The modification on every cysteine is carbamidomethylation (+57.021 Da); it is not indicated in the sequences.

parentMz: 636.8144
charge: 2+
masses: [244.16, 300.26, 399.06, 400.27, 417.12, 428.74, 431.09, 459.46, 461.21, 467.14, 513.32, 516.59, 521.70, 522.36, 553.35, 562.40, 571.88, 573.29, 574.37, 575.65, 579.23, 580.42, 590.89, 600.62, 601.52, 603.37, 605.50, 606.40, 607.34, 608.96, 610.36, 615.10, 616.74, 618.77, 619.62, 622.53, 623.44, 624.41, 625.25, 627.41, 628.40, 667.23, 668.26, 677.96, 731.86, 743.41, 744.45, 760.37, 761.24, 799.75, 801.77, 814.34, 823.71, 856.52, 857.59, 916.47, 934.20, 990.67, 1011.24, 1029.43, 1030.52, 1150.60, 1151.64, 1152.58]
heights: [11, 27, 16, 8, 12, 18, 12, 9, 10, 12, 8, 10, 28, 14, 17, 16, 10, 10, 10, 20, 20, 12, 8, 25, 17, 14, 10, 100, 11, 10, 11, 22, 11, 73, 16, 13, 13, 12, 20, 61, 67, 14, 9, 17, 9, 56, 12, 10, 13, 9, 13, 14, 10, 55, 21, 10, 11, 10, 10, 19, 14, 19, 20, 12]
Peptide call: DDSVIHFTNPK (99%)
PTMs: none
Error: -0.3 ppm
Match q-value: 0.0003
Observed mass: 1271.614 Da
Stretches of unproven order: D1-V4, T8-N9, P10-K11
Fragment ions: y5 (606.40), precursor-H2O++ (627.41), y6 (743.41), y7 (856.52), b3-H2O (300.26), y7 13C (857.59), b9 (1029.43), y7++ (428.74), b9 13C (1030.52), b6 (667.23), b7 (814.34), y6 13C (744.45), b4 (417.12), y5 13C (607.34), y2 (244.16), y4 (459.46)

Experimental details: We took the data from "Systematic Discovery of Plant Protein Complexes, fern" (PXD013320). Sample organism: Ceratopteris richardii. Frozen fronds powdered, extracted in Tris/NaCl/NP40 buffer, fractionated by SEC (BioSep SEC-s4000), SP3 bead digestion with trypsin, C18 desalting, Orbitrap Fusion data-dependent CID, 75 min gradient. Sample details: run type: fraction series; material: frond extract; extract: native extract, size exclusion chromatography. The proteins underwent trypsin digestion. The mass spectrometer used for acquisition was Orbitrap Fusion. Expect fragment mass errors of up to 0.5 m/z.